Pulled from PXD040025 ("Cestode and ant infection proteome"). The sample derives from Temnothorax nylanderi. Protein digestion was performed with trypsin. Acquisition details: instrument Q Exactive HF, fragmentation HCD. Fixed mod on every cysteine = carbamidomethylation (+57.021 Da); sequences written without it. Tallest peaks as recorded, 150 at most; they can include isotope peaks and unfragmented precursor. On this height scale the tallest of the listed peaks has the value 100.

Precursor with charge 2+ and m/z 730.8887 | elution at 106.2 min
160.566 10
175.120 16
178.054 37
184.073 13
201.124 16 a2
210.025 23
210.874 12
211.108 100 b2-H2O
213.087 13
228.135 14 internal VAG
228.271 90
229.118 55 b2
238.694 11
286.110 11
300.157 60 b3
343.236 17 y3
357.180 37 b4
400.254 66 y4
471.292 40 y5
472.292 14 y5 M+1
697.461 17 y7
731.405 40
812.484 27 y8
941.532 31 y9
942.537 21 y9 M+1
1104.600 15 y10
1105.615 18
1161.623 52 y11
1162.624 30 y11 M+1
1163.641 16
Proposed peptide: [+42.0106]-SVAGYEDLLAGPVK
Confidence: 0.99
PTMs: acetylation on the N-terminus; Molecular formula: C66H105N15O22; Calculated monoisotopic mass: 1459.7559 Da; Explained intensity: 66%; Bonds covered: 9 of 13; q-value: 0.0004; Order not fixed by the main ion series: S1-V2, P12-K14